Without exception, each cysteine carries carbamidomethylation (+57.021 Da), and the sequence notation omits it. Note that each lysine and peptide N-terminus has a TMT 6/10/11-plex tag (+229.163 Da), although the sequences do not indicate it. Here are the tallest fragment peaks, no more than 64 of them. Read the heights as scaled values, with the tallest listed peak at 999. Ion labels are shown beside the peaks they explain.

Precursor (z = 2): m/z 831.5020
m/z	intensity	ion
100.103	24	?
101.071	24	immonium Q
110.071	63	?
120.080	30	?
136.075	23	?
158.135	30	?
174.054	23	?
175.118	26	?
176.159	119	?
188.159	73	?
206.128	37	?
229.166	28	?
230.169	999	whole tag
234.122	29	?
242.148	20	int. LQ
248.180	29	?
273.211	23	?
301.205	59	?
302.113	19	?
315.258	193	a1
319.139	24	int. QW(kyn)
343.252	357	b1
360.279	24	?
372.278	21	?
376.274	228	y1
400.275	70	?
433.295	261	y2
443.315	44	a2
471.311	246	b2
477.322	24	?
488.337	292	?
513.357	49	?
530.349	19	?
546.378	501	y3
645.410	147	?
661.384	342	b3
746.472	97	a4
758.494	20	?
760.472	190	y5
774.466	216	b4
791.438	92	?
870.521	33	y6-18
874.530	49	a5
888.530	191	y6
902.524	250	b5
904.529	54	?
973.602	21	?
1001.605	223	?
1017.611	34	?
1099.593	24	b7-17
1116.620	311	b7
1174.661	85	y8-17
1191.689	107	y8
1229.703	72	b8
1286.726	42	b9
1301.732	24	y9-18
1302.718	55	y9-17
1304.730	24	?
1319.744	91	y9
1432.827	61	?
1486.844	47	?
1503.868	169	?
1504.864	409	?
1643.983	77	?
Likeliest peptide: LQW(kyn)LQVDLGK
Probability: 0.90
Also possible: -
PTMs: oxidation to kynurenine on W3; Share of listed intensity explained: 67%; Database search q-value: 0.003; Residues the ladder does not order: V6-D7

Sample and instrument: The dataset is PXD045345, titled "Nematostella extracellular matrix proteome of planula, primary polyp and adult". This sample is of Nematostella vectensis origin. Recorded for this sample: material: decellularized mesoglea (extracellular matrix). Enzyme used for proteolysis: trypsin. The experiment used Q Exactive as its mass spectrometer.